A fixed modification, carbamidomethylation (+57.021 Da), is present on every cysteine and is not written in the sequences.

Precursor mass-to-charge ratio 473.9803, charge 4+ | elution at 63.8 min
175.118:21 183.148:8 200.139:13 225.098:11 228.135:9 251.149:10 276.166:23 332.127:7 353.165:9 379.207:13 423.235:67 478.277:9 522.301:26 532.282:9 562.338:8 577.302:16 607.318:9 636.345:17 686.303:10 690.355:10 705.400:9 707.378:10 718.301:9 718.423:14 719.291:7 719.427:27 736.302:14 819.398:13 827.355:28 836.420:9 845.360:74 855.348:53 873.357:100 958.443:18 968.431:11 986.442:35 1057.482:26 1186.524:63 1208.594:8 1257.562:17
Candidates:
1) HSSEHASHLAEANVFTR (0.99)
Modifications: none; Calculated mass: 1891.8925 Da; Mass error: -0.2 ppm; Share of listed intensity explained: 75%; Protein match: Sperm-associated antigen 6 (g.19714, A0A1B6F7E2); Location: 366-382; Residues whose order the peaks leave open: H1-S2, S3-S7
Marked peaks:
b8: 873.357
a8: 845.360
y3: 423.235
b11: 1186.524
b8-H2O: 855.348
b9: 986.442
b10: 1057.482
y4: 522.301
y2: 276.166
y1: 175.118
a9: 958.443
b12: 1257.562
y5: 636.345
b7: 736.302
y7-NH3: 819.398
b2: 225.098
b9-H2O: 968.431
y6-NH3: 690.355
b13 2+: 686.303
y6: 707.378
y7: 836.420
b10 3+: 353.165
Likely interfering peptide: LHQVEYAMEAVK (3+, m/z 473.24): b2 251.149, b3 379.207, b4 478.277, y5 577.302, b5 607.318

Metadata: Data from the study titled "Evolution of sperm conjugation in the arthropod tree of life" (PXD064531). The study traces how sperm conjugation evolved across arthropods and uses comparative proteomics of spermatostyles (sperm conjugate structures) from true bugs to test for molecular convergence with beetles. Spermatostyles pooled from several males were prepared in two replicate samples per species, each split into four gel slices. Conditions of this sample: organism: Cuerna striata; material: spermatostyles (pooled from several males); extract: SDS-PAGE gel slice, in-gel tryptic digest; fraction: gel slice 3. The protease here was trypsin. Run on Orbitrap Fusion Lumos.